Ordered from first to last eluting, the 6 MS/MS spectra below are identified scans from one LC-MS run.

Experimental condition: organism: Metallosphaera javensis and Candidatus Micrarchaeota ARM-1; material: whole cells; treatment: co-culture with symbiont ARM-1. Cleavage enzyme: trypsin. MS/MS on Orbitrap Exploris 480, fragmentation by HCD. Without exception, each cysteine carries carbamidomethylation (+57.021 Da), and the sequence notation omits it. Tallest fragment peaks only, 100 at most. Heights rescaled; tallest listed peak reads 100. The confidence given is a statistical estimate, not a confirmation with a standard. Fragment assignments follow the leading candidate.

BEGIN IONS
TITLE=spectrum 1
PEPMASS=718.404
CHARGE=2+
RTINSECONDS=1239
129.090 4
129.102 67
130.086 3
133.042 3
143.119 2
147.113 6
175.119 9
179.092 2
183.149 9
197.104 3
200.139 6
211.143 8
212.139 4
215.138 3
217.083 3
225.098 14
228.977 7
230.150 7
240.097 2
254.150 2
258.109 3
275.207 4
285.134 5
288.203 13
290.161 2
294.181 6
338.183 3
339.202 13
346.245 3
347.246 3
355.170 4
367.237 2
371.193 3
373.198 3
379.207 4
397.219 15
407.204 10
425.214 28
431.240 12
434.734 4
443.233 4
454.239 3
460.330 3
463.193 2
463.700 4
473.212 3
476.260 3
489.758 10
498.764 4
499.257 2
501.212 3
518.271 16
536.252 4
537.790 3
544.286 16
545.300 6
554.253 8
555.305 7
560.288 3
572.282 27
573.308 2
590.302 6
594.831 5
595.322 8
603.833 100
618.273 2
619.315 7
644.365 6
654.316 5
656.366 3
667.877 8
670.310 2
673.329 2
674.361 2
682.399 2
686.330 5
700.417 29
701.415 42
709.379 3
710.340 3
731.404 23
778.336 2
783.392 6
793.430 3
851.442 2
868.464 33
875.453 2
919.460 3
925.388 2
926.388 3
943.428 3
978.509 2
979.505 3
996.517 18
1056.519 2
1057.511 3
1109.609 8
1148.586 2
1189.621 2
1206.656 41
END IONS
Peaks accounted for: 175.119 y1, 288.203 y2, 545.300 y4, 644.365 y5, 731.404 y6, 868.464 y7, 434.734 y7++, 996.517 y8, 498.764 y8++, 1109.609 y9, 555.305 y9++, 1206.656 y10, 603.833 y10++, 667.877 y11++, 230.150 b2, 1148.586 b10, 851.442 y7-NH3, 978.509 y8-H2O, 979.505 y8-NH3, 489.758 y8-H2O++, 1189.621 y10-NH3, 594.831 y10-H2O++, 595.322 y10-NH3++, 212.139 b2-H2O, 339.202 internal-PLQ, 371.193 internal-QEL, 379.207 internal-LQH, 476.260 internal-PLQH
Match: TKPLQHSVQELR [99%]
Modified residues: none | Calculated monoisotopic mass: 1434.7943 Da | Matched intensity: 41% | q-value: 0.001

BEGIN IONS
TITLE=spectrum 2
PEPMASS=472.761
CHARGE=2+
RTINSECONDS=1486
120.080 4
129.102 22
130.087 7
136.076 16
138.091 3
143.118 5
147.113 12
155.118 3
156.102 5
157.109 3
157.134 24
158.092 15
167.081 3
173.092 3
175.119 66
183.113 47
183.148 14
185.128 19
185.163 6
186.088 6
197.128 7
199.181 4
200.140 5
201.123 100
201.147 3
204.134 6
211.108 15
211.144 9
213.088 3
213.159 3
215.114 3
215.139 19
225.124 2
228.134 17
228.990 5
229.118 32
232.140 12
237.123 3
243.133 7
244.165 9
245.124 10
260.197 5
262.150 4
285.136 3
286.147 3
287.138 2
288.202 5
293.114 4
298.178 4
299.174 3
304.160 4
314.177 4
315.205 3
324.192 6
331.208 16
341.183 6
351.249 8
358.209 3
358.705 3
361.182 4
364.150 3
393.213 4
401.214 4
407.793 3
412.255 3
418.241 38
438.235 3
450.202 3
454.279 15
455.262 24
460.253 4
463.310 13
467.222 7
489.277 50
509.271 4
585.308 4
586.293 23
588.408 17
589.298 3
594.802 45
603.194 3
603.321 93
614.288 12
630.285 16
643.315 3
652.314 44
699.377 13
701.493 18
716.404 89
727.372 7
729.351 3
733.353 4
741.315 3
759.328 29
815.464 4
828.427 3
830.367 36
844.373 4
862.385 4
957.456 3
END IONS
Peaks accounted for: 175.119 y1, 331.208 y3, 418.241 y4, 489.277 y5, 603.321 y6, 716.404 y7, 358.705 y7++, 815.464 y8, 229.118 b2, 157.109 y1-H2O, 158.092 y1-NH3, 401.214 y4-NH3, 585.308 y6-H2O, 586.293 y6-NH3, 699.377 y7-NH3, 211.108 b2-H2O, 324.192 b3-H2O, 438.235 b4-H2O, 509.271 b5-H2O, 201.123 a2, 185.163 internal-VL-CO, 186.088 internal-NA, 200.140 internal-LN-CO, 213.159 internal-VL, 228.134 internal-LN
Match: EVLNASGVR [99%]
Modified residues: none | Calculated monoisotopic mass: 943.5087 Da | Matched intensity: 47% | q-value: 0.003

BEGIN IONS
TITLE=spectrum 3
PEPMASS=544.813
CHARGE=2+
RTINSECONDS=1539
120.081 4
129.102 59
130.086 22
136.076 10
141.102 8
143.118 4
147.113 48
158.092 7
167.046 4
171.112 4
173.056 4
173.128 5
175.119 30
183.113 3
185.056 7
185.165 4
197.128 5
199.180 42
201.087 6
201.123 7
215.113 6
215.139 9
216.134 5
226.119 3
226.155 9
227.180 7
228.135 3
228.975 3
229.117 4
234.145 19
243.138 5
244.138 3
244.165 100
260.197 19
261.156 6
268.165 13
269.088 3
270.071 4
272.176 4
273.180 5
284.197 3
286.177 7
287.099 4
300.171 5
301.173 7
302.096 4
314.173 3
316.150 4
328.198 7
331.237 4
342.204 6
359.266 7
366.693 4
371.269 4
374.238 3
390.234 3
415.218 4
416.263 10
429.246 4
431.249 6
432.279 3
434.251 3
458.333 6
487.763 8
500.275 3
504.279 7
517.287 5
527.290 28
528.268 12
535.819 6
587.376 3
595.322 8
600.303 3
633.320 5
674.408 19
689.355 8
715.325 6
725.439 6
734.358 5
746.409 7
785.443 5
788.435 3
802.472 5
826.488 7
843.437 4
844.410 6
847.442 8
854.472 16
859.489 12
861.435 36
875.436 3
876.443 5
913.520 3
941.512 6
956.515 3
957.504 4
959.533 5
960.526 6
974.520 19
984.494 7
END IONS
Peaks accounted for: 147.113 y1, 234.145 y2, 734.358 y6, 847.442 y7, 960.526 y8, 129.102 y1-H2O, 130.086 y1-NH3, 216.134 y2-H2O, 415.218 y7-H2O++
Match: KLIEEELSK [90%]
Modified residues: none | Calculated monoisotopic mass: 1087.6125 Da | Matched intensity: 19% | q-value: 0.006

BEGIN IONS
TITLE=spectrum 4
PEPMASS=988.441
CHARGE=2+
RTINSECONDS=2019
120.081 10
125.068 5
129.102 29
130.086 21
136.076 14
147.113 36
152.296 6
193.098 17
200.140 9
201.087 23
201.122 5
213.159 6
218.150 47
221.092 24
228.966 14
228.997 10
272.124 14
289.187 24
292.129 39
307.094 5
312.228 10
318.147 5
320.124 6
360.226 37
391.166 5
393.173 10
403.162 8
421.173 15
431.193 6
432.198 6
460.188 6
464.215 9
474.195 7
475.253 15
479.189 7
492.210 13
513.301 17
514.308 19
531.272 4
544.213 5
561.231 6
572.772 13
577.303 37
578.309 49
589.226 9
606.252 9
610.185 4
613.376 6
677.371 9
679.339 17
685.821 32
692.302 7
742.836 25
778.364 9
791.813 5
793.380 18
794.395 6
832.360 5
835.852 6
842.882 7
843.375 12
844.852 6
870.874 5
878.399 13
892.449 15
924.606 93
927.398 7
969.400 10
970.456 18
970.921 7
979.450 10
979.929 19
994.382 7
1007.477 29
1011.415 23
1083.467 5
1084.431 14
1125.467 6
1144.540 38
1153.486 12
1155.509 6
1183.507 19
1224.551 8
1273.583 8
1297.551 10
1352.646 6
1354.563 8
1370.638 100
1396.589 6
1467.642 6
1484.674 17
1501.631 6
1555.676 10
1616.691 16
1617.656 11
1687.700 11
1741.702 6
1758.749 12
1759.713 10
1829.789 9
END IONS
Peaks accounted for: 147.113 y1, 218.150 y2, 289.187 y3, 360.226 y4, 475.253 y5, 679.339 y7, 793.380 y8, 892.449 y9, 1007.477 y10, 1144.540 y11, 572.772 y11++, 1273.583 y12, 1370.638 y13, 685.821 y13++, 1484.674 y14, 742.836 y14++, 778.364 y15++, 842.882 y16++, 878.399 y17++, 221.092 b2, 292.129 b3, 421.173 b4, 492.210 b5, 606.252 b6, 832.360 b8, 969.400 b9, 1084.431 b10, 1183.507 b11, 1297.551 b12, 1354.563 b13, 1501.631 b14, 1687.700 b16, 1758.749 b17, 1829.789 b18, 129.102 y1-H2O, 130.086 y1-NH3, 200.140 y2-H2O, 201.122 y2-NH3, 1352.646 y13-H2O, 1467.642 y14-NH3, 403.162 b4-H2O, 474.195 b5-H2O, 589.226 b6-NH3, 835.852 b16-NH3++, 1741.702 b17-NH3, 870.874 b17-H2O++, 193.098 a2, 464.215 a5, 1155.509 a11, 979.450 parent-H2O++, 979.929 parent-NH3++, 201.087 internal-AE, 272.124 internal-AEA, 320.124 internal-GFD, 479.189 internal-PEHD, 692.302 internal-PEHDVN, 120.081 imm F, 136.076 imm Y
Match: GYAEANPEHDVNGFDAAAK [99%]
Modified residues: none | Calculated monoisotopic mass: 1974.8708 Da | Matched intensity: 65% | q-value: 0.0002

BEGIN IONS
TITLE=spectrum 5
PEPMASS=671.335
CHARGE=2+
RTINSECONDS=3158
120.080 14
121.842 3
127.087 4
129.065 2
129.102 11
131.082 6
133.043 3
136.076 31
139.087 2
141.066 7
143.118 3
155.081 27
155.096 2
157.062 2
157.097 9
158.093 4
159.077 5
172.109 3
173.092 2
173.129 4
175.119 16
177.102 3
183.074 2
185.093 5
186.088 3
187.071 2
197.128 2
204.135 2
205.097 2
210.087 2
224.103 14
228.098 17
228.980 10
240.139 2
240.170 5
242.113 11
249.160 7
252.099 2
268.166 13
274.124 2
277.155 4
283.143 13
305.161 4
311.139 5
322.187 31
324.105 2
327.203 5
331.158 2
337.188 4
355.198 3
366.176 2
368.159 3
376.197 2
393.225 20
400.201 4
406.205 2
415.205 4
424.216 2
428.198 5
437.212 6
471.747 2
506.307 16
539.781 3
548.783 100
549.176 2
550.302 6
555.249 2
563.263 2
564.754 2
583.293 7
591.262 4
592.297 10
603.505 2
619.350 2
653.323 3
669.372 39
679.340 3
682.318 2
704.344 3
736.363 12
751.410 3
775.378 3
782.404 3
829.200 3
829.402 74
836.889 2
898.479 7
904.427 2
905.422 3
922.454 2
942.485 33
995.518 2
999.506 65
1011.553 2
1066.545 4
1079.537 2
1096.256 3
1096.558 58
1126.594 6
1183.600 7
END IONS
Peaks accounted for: 175.119 y1, 322.187 y2, 393.225 y3, 506.307 y4, 669.372 y5, 829.402 y6, 415.205 y6++, 942.485 y7, 471.747 y7++, 999.506 y8, 1096.558 y9, 548.783 y9++, 1183.600 y10, 592.297 y10++, 159.077 b2, 158.093 y1-NH3, 305.161 y2-NH3, 376.197 y3-NH3, 1079.537 y9-NH3, 583.293 y10-H2O++, 141.066 b2-H2O, 228.098 b3-H2O, 131.082 a2, 127.087 internal-PG-CO, 155.081 internal-PG, 157.097 internal-SP-CO, 185.093 internal-SP, 224.103 internal-SPG-H2O, 242.113 internal-SPG, 249.160 internal-YI-CO, 268.166 internal-PGL, 274.124 internal-LC, 277.155 internal-YI, 355.198 internal-SPGL, 428.198 internal-PGLC, 591.262 internal-PGLCY, 704.344 internal-PGLCYI, 120.080 imm F, 133.043 imm C(cam), 136.076 imm Y
Match: ASSPGLCYIAFR [99%]
Modified residues: only the fixed ones | Calculated monoisotopic mass: 1340.6547 Da | Matched intensity: 77% | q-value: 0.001

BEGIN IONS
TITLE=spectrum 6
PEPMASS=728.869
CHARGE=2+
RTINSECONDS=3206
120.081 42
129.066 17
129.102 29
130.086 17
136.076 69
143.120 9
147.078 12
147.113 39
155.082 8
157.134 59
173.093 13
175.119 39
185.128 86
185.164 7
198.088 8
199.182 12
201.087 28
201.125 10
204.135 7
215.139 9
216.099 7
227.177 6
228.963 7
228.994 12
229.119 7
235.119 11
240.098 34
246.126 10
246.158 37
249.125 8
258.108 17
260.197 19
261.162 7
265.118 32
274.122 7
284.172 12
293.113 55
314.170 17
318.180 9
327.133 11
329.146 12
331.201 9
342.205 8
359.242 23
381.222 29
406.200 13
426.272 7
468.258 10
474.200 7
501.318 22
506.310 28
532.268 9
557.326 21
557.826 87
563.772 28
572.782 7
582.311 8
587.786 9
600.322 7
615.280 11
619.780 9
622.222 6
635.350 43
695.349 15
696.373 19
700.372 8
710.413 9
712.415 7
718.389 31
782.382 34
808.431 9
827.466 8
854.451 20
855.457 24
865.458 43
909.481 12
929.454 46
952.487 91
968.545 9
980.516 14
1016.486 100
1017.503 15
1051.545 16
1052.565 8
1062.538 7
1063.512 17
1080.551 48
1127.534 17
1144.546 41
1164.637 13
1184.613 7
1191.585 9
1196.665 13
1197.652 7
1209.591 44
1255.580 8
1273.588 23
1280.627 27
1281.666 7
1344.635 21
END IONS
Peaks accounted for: 147.113 y1, 204.135 y2, 318.180 y3, 695.349 y6, 808.431 y7, 909.481 y8, 980.516 y9, 1051.545 y10, 1164.637 y11, 293.113 b2, 406.200 b3, 129.102 y1-H2O, 130.086 y1-NH3, 265.118 a2, 120.081 imm F, 136.076 imm Y
Match: YELAATITFENGK [99%]
Modified residues: none | Calculated monoisotopic mass: 1455.7246 Da | Matched intensity: 19% | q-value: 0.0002